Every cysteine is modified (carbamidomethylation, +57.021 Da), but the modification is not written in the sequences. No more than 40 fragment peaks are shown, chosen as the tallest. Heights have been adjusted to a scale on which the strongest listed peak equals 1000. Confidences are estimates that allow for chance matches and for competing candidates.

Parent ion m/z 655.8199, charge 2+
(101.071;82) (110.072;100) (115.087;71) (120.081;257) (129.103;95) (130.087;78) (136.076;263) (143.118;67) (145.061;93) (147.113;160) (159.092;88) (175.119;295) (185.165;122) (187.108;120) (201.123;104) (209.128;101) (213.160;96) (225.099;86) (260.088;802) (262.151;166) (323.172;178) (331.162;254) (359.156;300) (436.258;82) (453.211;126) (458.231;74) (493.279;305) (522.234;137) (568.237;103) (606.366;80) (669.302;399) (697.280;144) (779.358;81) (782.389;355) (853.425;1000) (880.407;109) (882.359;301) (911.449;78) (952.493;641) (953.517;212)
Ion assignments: 120.081 is F immonium | 145.061 is b_2 | 175.119 is y_1 | 260.088 is b_3 | 262.151 is y_2 | 331.162 is a_4 | 359.156 is b_4 | 522.234 is y_4 | 669.302 is y_5 | 782.389 is y_6 | 853.425 is y_7 | 952.493 is y_8
Peptide call: SGDVVALFMESR (90%)
Mods: none
Precursor mass error: -6.4 ppm
Backbone bonds with an ion: 9 of 11
Observed mass: 1309.625 Da

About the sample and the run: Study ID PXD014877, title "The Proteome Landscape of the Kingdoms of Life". The sample: organism: Gallus gallus; fraction: high-pH fraction 7. The protein sample was treated with trypsin for digestion. Measured on Q Exactive (HCD).